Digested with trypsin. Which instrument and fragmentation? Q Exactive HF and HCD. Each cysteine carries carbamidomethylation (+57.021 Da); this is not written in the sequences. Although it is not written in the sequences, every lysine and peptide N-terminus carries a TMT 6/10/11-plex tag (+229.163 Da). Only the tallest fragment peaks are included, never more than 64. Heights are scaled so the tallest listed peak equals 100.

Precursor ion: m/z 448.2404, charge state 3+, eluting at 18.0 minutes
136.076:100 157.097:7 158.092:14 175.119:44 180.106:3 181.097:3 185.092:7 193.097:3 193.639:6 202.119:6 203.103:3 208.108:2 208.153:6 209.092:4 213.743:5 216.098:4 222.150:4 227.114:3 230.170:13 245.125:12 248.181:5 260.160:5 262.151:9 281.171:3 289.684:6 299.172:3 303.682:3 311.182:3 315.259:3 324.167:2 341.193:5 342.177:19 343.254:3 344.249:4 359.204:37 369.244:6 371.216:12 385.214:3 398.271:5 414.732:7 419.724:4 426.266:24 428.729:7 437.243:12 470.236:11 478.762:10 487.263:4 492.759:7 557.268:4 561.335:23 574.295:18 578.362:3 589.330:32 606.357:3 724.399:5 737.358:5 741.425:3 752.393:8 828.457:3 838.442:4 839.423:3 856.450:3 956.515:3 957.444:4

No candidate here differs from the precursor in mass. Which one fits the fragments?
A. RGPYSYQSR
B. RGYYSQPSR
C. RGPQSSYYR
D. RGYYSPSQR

It's B: RGYYSQPSR.

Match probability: 0.99
Annotation: 136.08 [imm. Y]; 175.12 [y1]; 359.20 [y3]; 589.33 [b3-NH3]; 426.27 [b2-NH3]; 342.18 [y3-NH3]; 574.30 [y5]; 158.09 [y1-NH3]; 230.17 [whole tag]; 245.13 [y2-NH3]; 470.24 [y4-NH3]; 262.15 [y2]; 752.39 [b4-NH3]; 428.73 [b5++]; 185.09 [internal PS]; 492.76 [b6++]; 157.10 [internal PS-CO]; 193.64 [b1++]; 341.19 [y3-H2O]; 737.36 [y6]; 419.72 [b5-H2O++]; 487.26 [y4]; 838.44 [b5-H2O]; 957.44 [y8]; 557.27 [y5-NH3]; 222.15 [b2++]; 216.10 [internal SQ]; 180.11 [y3++]; 385.21 [b4++]; 856.45 [b5]; 839.42 [b5-NH3]; 828.46 [a5]; 578.36 [a3]; 303.68 [b3++]; 606.36 [b3]